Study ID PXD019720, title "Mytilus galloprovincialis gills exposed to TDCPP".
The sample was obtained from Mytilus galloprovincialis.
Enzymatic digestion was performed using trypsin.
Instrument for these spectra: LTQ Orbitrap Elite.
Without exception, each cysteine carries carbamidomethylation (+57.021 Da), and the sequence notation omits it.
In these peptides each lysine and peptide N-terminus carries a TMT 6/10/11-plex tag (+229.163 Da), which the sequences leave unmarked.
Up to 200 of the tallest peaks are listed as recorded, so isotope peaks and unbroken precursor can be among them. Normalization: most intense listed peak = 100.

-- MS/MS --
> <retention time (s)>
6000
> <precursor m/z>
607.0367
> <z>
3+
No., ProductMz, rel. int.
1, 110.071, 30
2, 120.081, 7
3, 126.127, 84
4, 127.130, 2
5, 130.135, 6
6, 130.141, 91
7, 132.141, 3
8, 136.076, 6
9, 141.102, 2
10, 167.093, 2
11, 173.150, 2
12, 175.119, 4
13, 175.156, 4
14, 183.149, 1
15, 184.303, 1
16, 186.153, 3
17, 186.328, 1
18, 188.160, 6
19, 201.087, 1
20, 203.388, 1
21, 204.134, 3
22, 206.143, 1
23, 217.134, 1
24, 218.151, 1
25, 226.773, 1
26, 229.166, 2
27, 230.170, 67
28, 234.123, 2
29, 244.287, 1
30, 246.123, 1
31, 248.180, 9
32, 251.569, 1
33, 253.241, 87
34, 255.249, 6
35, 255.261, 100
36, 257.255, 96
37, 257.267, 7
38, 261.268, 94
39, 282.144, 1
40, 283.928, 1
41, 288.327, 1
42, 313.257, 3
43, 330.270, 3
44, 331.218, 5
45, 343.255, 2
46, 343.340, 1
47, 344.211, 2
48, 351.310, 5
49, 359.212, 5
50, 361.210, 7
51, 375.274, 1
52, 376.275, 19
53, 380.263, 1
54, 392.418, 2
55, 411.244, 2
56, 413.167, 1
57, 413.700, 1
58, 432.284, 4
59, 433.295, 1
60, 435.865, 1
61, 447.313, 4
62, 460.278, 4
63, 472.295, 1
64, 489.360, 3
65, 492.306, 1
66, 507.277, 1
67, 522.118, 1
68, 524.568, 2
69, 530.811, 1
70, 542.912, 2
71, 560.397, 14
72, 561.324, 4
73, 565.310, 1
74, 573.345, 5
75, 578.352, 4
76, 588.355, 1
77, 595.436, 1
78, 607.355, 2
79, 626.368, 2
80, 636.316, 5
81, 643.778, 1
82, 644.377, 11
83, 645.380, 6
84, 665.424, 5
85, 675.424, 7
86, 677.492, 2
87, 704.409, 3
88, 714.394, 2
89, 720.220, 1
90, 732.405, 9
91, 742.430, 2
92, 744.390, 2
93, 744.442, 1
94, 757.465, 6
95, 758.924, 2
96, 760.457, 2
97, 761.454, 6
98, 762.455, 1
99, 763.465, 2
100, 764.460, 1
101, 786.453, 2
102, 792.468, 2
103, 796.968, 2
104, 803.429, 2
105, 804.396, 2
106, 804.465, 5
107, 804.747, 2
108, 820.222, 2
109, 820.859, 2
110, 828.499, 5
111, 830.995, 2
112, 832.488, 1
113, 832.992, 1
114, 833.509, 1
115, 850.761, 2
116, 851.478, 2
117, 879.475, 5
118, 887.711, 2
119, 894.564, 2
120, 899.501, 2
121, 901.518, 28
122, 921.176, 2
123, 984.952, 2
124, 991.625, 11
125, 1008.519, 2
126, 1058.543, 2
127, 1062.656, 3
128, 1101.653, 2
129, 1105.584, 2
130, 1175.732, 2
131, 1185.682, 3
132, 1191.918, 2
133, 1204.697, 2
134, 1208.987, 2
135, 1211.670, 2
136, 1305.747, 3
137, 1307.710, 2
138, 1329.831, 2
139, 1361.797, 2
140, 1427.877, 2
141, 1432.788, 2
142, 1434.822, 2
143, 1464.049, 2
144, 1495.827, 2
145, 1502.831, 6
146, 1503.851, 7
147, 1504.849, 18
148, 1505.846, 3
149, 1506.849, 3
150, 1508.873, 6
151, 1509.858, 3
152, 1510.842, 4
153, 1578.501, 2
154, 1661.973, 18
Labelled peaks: 376.28: y_1, 489.36: y_2, 560.40: y_3, 675.42: y_4, 804.47: y_5, 901.52: y_6, 361.21: b_1, 460.28: b_2, 561.32: b_3, 786.45: y_5-H2O, 432.28: a_2, 230.17: tag ion, 126.13: tag reporter, 127.13: tag reporter, 130.14: tag reporter, 130.14: tag reporter
First choice: MVTKPEDALK
Assignment confidence: fairly confident, 90%
Molecular formula: C73[13C]12H146N15[15N]3O22S | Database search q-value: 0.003